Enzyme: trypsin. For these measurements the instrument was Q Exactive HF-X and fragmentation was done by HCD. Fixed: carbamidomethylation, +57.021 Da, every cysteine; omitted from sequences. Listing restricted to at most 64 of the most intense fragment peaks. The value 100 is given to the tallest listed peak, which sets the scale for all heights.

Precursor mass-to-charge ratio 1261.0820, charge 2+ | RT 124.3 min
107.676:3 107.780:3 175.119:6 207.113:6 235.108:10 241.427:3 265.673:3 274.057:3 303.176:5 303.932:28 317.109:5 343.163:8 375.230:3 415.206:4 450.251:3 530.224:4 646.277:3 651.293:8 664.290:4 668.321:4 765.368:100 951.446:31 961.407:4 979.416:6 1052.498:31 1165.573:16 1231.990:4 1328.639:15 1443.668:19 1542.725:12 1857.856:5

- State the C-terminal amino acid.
  Arginine (R)

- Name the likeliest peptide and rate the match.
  {"SFLGGDSPSMVDYLTWPW(diox)FQR": 0.90}

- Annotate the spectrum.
  175.119: y1
207.113: a2
235.108: b2
303.176: y2
317.109: internal GGDS
343.163: internal LGGD
450.251: y3
530.224: internal PSMVD
646.277: b7-H2O
651.293: y4-NH3
664.290: b7
668.321: y4
765.368: y5
951.446: y6
961.407: b10-H2O
979.416: b10
1052.498: y7
1165.573: y8
1328.639: y9
1443.668: y10
1542.725: y11
1857.856: y14

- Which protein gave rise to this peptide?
  Glutathione S-transferase omega-1 (Gsto1, O09131), residues 162 to 182.

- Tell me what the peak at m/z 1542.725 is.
  Peak at m/z 1542.725, assigned y11: the last 11 residues (VDYLTWPWFQR), charge 1+.